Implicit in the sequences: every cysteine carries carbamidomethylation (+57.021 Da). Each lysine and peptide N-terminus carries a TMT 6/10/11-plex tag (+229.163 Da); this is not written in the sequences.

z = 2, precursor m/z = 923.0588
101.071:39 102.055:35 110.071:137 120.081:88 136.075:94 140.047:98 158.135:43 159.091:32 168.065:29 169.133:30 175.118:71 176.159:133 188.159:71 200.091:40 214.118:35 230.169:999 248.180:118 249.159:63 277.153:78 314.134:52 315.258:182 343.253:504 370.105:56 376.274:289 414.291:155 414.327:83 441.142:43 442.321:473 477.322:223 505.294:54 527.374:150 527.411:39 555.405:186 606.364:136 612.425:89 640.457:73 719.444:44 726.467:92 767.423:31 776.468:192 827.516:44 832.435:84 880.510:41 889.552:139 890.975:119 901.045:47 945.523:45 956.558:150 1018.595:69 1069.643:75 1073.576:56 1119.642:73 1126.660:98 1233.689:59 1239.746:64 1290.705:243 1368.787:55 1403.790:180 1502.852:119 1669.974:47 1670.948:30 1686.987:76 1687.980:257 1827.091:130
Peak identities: 376.274 = y_1 +K, 477.322 = y_2 +T, 606.364 = y_3 +E, 719.444 = y_4 +I, 776.468 = y_5 +G, 889.552 = y_6 +L, 1018.595 = y_7 +E, 1119.642 = y_8 +T, 1233.689 = y_9 +N, 1290.705 = y_10 +G, 1403.790 = y_11 +I, 1502.852 = y_12 +V, 343.253 = b_1 +L, 442.321 = b_2 +V, 555.405 = b_3 +I, 612.425 = b_4 +G, 726.467 = b_5 +N, 827.516 = b_6 +T, 956.558 = b_7 +E, 1069.643 = b_8 +L, 1126.660 = b_9 +G, 1239.746 = b_10 +I, 1368.787 = b_11 +E, 315.258 = a_1, 414.327 = a_2, 527.411 = a_3, 102.055 = imm. E, 230.169 = cleaved tag
Shortlist: {"LVIGNTELGIETK": 0.99}
Mods: only the fixed ones
Molecular formula: C77[13C]8H147N17[15N]2O25
Calculated mass: 1844.1025 Da
Mass error: +0.3 ppm
Explained intensity: 64%
Cleavages seen: 12 of 12
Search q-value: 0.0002
Neutral mass: 1844.103 Da

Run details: The sample was sourced from Nematostella vectensis. Experimental condition: material: decellularized mesoglea (extracellular matrix). The proteins had been digested by trypsin. Analysis was carried out on Q Exactive.